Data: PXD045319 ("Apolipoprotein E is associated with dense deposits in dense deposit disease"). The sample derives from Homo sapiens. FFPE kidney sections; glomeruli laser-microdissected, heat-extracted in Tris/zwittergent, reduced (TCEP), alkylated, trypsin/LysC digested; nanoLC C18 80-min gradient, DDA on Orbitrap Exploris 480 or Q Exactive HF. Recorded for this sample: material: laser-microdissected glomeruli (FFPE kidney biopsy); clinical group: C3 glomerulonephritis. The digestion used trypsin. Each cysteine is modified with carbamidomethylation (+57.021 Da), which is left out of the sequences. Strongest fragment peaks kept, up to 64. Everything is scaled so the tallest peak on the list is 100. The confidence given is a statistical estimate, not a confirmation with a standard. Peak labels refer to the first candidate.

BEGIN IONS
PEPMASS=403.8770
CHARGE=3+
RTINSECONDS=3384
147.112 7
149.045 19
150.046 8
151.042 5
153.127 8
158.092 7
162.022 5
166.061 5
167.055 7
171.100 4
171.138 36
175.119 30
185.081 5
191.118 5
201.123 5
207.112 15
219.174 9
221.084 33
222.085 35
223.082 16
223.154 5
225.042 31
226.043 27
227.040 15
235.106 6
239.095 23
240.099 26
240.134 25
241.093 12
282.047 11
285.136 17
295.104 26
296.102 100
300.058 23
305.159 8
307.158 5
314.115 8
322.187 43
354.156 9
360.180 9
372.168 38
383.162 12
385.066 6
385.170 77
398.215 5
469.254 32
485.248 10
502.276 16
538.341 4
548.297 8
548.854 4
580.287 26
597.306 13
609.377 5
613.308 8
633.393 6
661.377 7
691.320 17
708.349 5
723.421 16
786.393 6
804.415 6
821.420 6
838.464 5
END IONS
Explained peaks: y1 175.119; y2 322.187; y3 469.254; y4 597.306; y6 838.464; b2 235.106; b3 372.168; b4 485.248; b5 613.308; b5^2 307.158; y1-NH3 158.092; y2-NH3 305.159; y4-NH3 580.287; y5-NH3 708.349; y6-NH3 821.420; b3-H2O 354.156; a2 207.112; int(FHL) 398.215
Suggested sequence: SFHLQQFFR (0.99)
Modified residues: none
Calculated mass: 1208.6091 Da
Error: +0.1 ppm
Backbone bonds with an ion: 7 of 8
Protein: Spectrin alpha chain, non-erythrocytic 1 (SPTAN1, Q13813)
Species: Homo sapiens